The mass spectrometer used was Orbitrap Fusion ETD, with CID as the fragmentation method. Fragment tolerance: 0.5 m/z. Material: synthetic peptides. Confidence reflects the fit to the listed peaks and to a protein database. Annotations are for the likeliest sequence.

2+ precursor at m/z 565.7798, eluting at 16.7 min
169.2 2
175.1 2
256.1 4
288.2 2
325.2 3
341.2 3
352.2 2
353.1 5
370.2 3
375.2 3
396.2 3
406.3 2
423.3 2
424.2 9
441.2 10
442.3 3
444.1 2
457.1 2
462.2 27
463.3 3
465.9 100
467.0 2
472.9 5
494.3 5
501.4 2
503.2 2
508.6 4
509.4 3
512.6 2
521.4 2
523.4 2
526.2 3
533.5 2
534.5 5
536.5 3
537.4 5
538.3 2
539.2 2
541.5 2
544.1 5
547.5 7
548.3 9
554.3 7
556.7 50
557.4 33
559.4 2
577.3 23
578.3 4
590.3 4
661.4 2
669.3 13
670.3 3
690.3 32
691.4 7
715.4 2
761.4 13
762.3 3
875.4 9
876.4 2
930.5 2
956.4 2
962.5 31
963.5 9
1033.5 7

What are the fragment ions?
169.2 [b(2)]; 175.1 [y(1)]; 256.1 [b(3)]; 352.2 [b(4)-H2O]; 353.1 [b(4)-NH3]; 370.2 [b(4)]; 423.3 [b(5)-H2O]; 424.2 [b(5)-NH3]; 441.2 [b(5)]; 442.3 [b(5) iso1]; 462.2 [y(4)]; 463.3 [y(4) iso1]; 537.4 [b(6)-NH3]; 538.3 [b(6)-NH3 iso1]; 554.3 [b(6)]; 556.7 [parent-H2O^2]; 577.3 [y(5)]; 578.3 [y(5) iso1]; 669.3 [b(7)]; 670.3 [b(7) iso1]; 690.3 [y(6)]; 691.4 [y(6) iso1]; 761.4 [y(7)]; 762.3 [y(7) iso1]; 875.4 [y(8)]; 876.4 [y(8) iso1]; 956.4 [b(10)]; 962.5 [y(9)]; 963.5 [y(9) iso1]; 1033.5 [y(10)]

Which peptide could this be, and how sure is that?
PASNAIDGTER (confidence 0.99)

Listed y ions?
y1, y4, y5, y6, y7, y8, y9 and y10.

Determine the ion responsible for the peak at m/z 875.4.
The ion y(8) gives the peak at m/z 875.4; it corresponds to the last 8 residues (NAIDGTER), charge 1+.